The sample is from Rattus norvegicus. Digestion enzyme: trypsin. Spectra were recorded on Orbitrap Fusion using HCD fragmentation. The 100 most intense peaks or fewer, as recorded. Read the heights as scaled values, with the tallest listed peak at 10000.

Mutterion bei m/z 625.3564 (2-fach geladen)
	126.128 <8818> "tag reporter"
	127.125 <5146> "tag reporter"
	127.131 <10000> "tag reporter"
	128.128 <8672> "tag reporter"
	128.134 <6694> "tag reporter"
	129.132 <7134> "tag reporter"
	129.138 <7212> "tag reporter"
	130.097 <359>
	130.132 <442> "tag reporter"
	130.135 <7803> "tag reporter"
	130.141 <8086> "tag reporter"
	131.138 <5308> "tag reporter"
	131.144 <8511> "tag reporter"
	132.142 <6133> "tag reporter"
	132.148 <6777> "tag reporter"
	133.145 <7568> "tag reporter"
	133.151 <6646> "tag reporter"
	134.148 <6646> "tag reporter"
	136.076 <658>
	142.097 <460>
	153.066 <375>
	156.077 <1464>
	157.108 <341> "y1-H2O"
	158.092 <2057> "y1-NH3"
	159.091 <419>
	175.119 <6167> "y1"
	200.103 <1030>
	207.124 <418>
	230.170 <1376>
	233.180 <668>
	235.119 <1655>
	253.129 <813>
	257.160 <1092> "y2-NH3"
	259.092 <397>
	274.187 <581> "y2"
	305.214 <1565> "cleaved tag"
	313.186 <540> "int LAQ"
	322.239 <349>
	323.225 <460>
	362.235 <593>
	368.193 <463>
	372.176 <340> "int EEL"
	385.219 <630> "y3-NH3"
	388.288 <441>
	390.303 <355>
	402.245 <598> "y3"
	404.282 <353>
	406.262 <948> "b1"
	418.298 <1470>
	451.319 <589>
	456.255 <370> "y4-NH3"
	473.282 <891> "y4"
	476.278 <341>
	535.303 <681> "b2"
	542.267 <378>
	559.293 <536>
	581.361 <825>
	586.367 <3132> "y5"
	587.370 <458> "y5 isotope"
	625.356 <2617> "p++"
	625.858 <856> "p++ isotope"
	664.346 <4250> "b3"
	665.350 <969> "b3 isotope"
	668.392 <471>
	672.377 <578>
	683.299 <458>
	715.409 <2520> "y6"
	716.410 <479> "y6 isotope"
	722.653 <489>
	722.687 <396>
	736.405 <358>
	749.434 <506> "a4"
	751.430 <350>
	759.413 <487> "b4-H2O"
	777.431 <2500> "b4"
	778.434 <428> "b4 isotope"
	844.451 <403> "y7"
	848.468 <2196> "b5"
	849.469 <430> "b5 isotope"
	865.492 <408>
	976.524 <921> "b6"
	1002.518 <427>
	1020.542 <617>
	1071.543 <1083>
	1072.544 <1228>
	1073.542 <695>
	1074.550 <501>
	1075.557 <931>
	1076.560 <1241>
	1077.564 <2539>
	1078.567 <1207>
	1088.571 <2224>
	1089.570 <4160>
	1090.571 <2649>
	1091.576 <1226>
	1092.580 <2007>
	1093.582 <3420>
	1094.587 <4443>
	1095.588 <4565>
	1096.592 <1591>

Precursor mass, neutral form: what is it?
That works out to 1248.698 Da: (m/z − 1.00728) × 2.

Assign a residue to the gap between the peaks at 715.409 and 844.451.
Gap of 129.042 observed, consistent with residue mass 129.043 for glutamate (E).

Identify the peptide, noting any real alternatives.
[+304.2071]-TEELAQVR (0.99)

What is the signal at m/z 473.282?
Identity of m/z 473.282: y4 - the last 4 residues (AQVR), charge 1+.

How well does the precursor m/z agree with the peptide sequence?
The calculated m/z comes out at 625.3572, for an error of -1.3 ppm.

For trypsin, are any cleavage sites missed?
No missed cleavages.